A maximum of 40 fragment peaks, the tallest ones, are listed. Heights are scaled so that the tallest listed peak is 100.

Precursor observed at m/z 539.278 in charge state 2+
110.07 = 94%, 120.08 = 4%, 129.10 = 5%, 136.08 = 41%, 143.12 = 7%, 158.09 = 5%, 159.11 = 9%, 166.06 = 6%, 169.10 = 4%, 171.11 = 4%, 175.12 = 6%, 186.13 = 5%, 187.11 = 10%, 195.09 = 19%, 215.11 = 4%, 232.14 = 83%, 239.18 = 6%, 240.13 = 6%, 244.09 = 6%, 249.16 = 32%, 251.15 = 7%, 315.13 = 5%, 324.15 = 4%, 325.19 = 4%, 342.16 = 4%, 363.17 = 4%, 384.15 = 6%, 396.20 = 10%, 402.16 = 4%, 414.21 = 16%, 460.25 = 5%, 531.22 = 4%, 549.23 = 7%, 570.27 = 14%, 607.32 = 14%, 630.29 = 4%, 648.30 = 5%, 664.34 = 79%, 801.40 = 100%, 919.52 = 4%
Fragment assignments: 801.40 [y7], 110.07 [imm(H)], 232.14 [y2], 664.34 [y6], 136.08 [imm(Y)], 249.16 [a2], 195.09 [int HG], 414.21 [b3], 607.32 [y5], 396.20 [b3-18], 251.15 [int IH], 175.12 [y1], 158.09 [y1-17], 460.25 [y4], 120.08 [imm(F)], 342.16 [int HGF], 215.11 [y2-17]
Candidate: YIHGFLDGR
Match confidence: high
Also possible: nothing close
Formula: C50H72N14O13 | Matched intensity: 80% | Protein match: 2,3-bisphosphoglycerate-independent phosphoglycerate mutase (gpmI, P39773) | Organism: Bacillus subtilis | Observed mass: 1076.541 Da | Peptide ends: one end was not made by the enzyme

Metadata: The biological material was derived from Bacillus subtilis subsp. subtilis str. 168. The sample: strain: 168. Proteins were subjected to digestion with trypsin. Note that the instrument was Q Exactive.